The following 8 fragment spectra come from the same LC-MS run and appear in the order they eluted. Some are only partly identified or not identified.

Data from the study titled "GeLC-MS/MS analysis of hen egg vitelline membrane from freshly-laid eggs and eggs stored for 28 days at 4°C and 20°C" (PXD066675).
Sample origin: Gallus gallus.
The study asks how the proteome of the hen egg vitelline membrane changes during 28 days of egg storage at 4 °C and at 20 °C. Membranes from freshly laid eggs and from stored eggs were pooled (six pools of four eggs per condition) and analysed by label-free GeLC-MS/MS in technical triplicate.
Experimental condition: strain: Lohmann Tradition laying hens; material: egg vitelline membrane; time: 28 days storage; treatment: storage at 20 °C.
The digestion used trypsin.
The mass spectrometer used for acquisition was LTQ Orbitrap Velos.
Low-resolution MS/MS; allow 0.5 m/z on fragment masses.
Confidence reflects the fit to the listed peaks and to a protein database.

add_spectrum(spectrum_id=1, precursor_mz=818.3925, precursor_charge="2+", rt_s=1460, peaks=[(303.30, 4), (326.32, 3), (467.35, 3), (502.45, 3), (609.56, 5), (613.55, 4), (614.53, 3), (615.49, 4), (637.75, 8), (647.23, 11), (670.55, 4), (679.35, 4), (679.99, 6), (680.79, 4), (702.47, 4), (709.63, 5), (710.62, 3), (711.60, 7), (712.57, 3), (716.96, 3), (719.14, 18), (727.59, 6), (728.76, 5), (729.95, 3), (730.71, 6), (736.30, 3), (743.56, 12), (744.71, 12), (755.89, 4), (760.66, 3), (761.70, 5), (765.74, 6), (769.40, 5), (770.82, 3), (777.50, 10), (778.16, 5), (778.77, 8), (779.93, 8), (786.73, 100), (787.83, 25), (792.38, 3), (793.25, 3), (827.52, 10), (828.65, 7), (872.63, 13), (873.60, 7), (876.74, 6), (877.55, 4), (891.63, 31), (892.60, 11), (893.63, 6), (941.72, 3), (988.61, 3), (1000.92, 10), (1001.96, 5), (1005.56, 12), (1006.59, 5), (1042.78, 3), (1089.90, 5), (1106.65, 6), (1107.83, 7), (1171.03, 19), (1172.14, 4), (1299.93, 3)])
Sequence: LTEWTNPNTM(+15.99)EKR
Estimated confidence: 50%
Competing matches: LTEWTNP(+15.99)NTMEKR (20%)
Annotated peaks, taking the likeliest candidate: y2 (303.30); b3-H2O (326.32); a4 (502.45); y10 2+ (647.23); y11 2+ (711.60); y6-NH3 (777.50); y7 (891.63); y7 M+1 (892.60); y8-NH3 (988.61); y8 (1005.56); y8 M+1 (1006.59); y9 (1106.65)

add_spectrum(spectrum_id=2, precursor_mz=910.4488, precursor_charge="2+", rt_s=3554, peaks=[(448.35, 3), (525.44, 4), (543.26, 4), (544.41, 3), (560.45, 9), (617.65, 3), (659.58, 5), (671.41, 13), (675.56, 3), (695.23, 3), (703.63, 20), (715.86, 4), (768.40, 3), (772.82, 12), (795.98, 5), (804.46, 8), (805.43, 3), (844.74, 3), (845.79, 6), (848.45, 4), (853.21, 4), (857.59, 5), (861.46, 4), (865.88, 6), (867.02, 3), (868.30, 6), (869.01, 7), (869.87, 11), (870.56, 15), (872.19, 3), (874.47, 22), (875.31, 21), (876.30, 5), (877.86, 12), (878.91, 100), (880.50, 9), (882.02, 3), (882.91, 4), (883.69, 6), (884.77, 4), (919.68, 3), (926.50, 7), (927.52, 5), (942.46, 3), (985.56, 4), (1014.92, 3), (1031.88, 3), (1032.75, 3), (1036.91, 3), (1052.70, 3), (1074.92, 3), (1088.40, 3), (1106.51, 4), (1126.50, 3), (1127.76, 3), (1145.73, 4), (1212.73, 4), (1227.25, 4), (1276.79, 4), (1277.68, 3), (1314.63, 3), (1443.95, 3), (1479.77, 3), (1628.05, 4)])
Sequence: KIVSDGNGMNAWVAW(+15.99)R
Estimated confidence: 35%
Annotated peaks: y3 (448.35); b5 (543.26); y6 (804.46); y6 M+1 (805.43); a9 (874.47); y9 (1106.51); y13 (1479.77)

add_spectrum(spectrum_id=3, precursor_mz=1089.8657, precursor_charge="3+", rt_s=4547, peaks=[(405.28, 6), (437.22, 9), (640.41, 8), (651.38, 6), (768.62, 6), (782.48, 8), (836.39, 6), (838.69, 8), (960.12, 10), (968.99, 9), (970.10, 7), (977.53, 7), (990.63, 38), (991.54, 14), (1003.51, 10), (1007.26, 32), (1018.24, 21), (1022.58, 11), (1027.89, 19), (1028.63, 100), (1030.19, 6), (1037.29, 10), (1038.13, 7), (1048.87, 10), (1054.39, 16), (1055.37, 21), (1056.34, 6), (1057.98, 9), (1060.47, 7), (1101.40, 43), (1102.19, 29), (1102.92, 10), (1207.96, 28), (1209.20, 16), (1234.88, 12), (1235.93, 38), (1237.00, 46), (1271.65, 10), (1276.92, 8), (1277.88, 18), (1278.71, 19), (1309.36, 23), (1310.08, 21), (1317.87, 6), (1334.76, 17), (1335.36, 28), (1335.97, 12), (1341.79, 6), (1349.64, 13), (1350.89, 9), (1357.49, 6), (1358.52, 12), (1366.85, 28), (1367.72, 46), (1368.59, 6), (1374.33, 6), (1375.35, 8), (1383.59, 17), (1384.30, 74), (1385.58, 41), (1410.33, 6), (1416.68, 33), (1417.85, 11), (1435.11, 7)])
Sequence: ADLHVDM(+15.99)GPDGNLQLLTSAC(+57.02)RPTVQAQSTR
Estimated confidence: 35%
Annotated peaks: b4 (437.22); b6 (651.38); y15 2+ (838.69); y27 3+ (990.63); y28 3+ (1027.89); y20 2+ (1101.40); y23 2+ (1235.93); y24 2+ (1309.36); y25 2+ (1366.85); y26 2+ (1416.68)

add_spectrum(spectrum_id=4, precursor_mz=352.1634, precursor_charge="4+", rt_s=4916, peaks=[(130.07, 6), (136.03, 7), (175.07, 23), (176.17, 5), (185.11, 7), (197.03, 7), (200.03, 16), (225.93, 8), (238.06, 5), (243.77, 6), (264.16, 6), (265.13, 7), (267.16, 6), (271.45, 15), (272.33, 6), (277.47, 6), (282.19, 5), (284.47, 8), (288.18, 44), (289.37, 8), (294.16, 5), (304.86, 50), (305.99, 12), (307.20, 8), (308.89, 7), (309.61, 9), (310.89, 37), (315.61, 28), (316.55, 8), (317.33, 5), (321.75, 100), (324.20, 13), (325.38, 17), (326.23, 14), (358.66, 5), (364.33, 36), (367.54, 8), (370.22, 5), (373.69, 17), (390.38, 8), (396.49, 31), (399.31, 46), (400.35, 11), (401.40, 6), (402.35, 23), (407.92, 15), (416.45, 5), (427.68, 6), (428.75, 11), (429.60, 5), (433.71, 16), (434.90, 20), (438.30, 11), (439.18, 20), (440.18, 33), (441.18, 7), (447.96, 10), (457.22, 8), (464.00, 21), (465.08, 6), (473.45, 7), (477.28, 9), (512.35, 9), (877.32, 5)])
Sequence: no reliable match

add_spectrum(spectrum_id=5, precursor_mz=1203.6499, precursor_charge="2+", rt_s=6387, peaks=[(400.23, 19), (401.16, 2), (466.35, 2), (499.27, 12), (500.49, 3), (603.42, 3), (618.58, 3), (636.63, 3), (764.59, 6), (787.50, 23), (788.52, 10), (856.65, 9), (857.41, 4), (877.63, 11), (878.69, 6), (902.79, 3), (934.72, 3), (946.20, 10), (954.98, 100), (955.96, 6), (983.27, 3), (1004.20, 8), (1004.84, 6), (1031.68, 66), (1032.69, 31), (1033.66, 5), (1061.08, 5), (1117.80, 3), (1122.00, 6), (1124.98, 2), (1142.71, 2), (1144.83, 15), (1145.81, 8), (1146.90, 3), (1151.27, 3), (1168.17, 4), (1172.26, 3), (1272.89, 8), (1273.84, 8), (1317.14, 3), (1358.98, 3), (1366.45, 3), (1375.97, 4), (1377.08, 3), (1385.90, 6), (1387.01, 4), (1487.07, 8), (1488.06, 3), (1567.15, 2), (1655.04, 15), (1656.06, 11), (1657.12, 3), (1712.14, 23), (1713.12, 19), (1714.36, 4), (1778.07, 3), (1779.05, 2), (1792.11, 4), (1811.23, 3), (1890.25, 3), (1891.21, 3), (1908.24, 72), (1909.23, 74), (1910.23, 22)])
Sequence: (+57.02)-TQLVPVGPATLQLPFPSHYQR
Estimated confidence: 85%
PTMs: carbamidomethylation on the N-terminus; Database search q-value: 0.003; Organism: Gallus gallus; Order not fixed by the main ion series: Q2-L3, P8-A9, P16-S17, Y19-R21
Annotated peaks: b3 (400.23); b3 M+1 (401.16); y3 (466.35); b4 (499.27); y4 (603.42); y6 (787.50); y6 M+1 (788.52); y15 2+ (856.65); b9-H2O (902.79); y7 (934.72); y17 2+ (954.98); y18 2+ (1004.20); y8 (1031.68); y8 M+1 (1032.69); b11-NH3 (1117.80); y20 2+ (1124.98); y9 (1144.83); y9 M+1 (1145.81); y10 (1272.89); y10 M+1 (1273.84); b13-NH3 (1358.98); b13 (1375.97); b13 M+1 (1377.08); y11 (1385.90); y11 M+1 (1387.01); y12 (1487.07); y12 M+1 (1488.06); y14 (1655.04); y14 M+1 (1656.06); y15 (1712.14); y15 M+1 (1713.12); y16 (1811.23); y17-H2O (1890.25); y17 (1908.24); y17 M+1 (1909.23)

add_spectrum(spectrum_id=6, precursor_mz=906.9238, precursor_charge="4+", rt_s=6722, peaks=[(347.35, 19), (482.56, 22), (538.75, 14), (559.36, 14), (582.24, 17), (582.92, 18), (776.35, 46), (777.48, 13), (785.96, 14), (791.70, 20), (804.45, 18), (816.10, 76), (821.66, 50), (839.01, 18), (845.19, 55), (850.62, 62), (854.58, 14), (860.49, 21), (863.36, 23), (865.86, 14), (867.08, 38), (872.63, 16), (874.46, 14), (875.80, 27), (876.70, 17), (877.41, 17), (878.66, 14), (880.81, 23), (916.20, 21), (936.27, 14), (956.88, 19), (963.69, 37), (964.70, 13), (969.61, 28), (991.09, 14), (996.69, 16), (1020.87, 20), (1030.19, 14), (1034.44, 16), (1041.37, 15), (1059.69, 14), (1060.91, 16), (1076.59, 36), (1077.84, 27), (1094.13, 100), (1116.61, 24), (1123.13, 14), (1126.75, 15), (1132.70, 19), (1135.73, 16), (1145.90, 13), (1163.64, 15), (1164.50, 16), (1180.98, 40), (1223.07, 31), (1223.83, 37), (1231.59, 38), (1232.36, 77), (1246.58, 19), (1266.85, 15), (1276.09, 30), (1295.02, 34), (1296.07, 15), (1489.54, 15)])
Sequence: LFVDSC(+57.02)VAALSPD(+57.02)GDSSPHYAIIDFNGC(+57.02)LVDGR
Estimated confidence: 10%
Competing matches: LFVDSC(+57.02)VAALSPDGD(+57.02)SSPHYAIIDFNGC(+57.02)LVDGR (10%); LFVDSC(+57.02)VAALSPDGDSSPH(+57.02)YAIIDFNGC(+57.02)LVDGR (10%)
Annotated peaks, taking the likeliest candidate: y3 (347.35); y5 (559.36); y7 (776.35); y7 M+1 (777.48); y22 3+ or b7 (821.66); y23 3+ (850.62); b8-H2O (874.46); y15 2+ (875.80); b9 (963.69); b9 M+1 (964.70); b10 (1076.59); a11 or y10-NH3 (1135.73); b11 (1163.64); b22 2+ (1180.98); y22 2+ (1231.59); b24 2+ (1295.02)

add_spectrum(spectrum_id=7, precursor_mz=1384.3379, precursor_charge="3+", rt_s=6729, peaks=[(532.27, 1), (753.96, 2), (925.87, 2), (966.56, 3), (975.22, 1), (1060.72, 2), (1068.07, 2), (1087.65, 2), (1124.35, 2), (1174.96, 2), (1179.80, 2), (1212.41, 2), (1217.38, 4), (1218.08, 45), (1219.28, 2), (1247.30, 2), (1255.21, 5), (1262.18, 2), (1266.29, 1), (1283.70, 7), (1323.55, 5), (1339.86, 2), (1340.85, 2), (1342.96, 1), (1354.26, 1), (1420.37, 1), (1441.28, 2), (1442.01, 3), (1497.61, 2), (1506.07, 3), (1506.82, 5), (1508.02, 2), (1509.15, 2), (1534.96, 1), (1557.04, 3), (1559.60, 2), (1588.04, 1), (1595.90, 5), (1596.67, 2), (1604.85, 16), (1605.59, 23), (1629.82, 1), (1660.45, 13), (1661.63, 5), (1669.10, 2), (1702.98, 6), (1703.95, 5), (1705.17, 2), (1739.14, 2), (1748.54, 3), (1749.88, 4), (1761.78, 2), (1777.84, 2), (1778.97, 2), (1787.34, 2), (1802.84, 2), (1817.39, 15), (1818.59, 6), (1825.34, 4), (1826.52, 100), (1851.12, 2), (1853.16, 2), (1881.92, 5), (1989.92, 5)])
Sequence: LASTQPGC(+57.02)QPTQTTDAFVLFHFPVTQC(+57.02)GTTVQVIEDR as its M+1 isotope
Estimated confidence: 75%
Annotated peaks: y19 2+ (1124.35); y32 3+ (1217.38); y21 2+ (1247.30); y25 2+ (1441.28); y13 (1506.82); y13 M+1 (1508.02); y14 (1605.59); y15 (1702.98); y15 M+1 (1703.95); y30 2+ (1748.54); y32 2+ (1825.34)

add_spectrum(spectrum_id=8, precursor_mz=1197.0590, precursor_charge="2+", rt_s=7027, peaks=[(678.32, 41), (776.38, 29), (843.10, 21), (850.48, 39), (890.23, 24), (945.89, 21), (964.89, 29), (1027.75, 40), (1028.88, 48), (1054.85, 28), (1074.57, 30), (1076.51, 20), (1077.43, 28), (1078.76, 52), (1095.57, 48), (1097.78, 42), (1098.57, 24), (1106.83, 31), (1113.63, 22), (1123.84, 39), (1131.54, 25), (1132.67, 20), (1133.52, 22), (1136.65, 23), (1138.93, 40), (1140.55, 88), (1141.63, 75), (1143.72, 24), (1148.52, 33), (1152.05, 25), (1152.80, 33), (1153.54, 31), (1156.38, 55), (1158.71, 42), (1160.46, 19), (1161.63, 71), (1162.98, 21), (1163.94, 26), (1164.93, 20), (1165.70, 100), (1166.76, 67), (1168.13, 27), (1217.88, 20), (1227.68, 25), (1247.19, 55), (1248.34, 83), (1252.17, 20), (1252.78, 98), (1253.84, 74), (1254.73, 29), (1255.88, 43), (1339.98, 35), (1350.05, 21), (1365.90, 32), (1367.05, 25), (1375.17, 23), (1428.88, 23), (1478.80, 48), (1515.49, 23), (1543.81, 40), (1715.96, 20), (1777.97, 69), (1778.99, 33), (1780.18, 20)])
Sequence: DVRSGDM(+15.99)HLLDLESMGKSSDGK
Estimated confidence: 30%
Competing matches: DVRSGDMH(+15.99)LLDLESMGKSSDGK (5%)
Annotated peaks, taking the likeliest candidate: b9 (1027.75); b10-NH3 (1123.84); y11 (1138.93); y12 (1253.84); y12 M+1 (1254.73); b11 (1255.88); b15 (1715.96)